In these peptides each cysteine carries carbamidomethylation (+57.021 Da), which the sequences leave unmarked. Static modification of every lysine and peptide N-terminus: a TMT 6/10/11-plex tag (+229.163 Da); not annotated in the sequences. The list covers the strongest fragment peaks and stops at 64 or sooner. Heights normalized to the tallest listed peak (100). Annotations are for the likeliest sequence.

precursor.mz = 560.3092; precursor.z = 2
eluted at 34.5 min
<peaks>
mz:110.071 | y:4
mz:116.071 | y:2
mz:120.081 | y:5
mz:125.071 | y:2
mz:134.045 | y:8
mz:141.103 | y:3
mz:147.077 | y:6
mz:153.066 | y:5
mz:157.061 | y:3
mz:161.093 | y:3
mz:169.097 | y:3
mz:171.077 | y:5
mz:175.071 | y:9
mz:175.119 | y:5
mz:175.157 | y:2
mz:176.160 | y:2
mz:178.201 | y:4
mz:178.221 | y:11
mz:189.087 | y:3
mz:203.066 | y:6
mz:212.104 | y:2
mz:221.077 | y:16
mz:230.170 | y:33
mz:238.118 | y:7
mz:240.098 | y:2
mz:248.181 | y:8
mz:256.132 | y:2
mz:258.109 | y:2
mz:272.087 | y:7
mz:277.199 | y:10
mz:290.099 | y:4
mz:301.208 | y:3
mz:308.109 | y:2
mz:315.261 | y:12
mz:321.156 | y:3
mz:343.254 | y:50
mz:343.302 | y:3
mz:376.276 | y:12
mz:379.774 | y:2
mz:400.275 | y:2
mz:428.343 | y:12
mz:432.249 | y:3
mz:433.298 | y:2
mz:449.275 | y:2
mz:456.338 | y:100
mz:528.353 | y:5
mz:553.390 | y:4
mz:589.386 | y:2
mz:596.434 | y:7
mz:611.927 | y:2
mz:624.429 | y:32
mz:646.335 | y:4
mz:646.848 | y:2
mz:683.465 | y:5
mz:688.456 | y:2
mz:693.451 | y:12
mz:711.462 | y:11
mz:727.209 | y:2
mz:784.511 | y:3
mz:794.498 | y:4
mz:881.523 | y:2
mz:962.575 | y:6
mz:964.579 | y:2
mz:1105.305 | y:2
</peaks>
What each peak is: y1 +D (134.045); y2 +S (221.077); y3 +S (308.109); b1 +L (343.254); b2 +I (456.338); b3 +P (553.390); b4 +A (624.429); b5 +S (711.462); y2-H2O (203.066); y3-H2O (290.099); b5-H2O (693.451); b6-H2O (794.498); b7-H2O (881.523); a1 (315.261); a2 (428.343); a4 (596.434); a5 (683.465); internal PA-CO (141.103); internal SS-CO (147.077); internal SS-H2O (157.061); internal ST-CO (161.093); internal PA (169.097); internal ST-H2O (171.077); internal SS (175.071); internal ST (189.087); internal PAS-H2O (238.118); internal PAS (256.132); intact tag (230.170)
Likeliest peptide: LIPASTSSD
Confidence: firm
Alternatives: none
PTMs: only the fixed ones; Elemental formula: C45[13C]4H83N10[15N]O18; Cleavages seen: 8 of 8; Order taken from the database: none

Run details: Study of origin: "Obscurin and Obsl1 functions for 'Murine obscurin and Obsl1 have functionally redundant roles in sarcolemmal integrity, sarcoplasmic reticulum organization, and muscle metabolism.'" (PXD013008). The sample was sourced from Mus musculus. Conditions of this sample: run type: fraction series; material: soleus muscle. Protease used: trypsin. Instrument: LTQ Orbitrap Elite (fragmentation by HCD).